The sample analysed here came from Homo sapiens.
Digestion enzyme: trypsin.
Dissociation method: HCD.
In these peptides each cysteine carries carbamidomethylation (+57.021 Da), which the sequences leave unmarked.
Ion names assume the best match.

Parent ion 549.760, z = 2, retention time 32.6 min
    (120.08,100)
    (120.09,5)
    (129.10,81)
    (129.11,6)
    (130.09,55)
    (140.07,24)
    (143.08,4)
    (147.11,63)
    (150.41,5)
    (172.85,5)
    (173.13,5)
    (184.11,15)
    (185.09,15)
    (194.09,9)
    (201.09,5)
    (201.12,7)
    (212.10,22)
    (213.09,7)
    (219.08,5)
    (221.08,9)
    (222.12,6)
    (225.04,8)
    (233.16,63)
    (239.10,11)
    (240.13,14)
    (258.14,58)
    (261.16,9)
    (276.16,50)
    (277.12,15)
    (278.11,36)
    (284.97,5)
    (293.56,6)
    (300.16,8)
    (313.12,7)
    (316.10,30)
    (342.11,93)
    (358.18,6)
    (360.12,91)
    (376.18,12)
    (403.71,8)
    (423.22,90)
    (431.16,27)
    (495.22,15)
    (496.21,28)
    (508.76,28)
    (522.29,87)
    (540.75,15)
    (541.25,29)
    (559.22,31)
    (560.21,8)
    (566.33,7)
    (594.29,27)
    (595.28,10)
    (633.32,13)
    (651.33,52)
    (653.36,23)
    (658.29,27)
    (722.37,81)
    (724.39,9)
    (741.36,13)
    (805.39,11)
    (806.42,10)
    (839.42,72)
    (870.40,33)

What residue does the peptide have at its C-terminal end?
Lysine, written K.

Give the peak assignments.
| m/z | ion |
|---|---|
| 120.08 | Imm-F |
| 129.10 | y1-H2O |
| 130.09 | y1-NH3 |
| 147.11 | y1 |
| 201.09 | internal-AE |
| 212.10 | b2-H2O |
| 213.09 | b2-NH3 |
| 219.08 | internal-M(ox)A |
| 258.14 | y2-H2O |
| 276.16 | y2 |
| 277.12 | internal-FE |
| 300.16 | internal-AEV |
| 358.18 | internal-EVF-H2O |
| 360.12 | b3-NH3 |
| 376.18 | internal-EVF |
| 423.22 | y3 |
| 431.16 | b4-NH3 |
| 522.29 | y4 |
| 540.75 | prec-H2O++ |
| 559.22 | b5-H2O |
| 633.32 | y5-H2O |
| 651.33 | y5 |
| 658.29 | b6-H2O |
| 722.37 | y6 |

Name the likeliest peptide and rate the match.
  QTM(ox)AEVFEK, probability 0.99

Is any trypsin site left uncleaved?
No, none.

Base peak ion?
Ion: Imm-F. m/z: 120.08. Corresponds to the immonium ion of phenylalanine.

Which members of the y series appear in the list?
y1, y2, y3, y4, y5 and y6.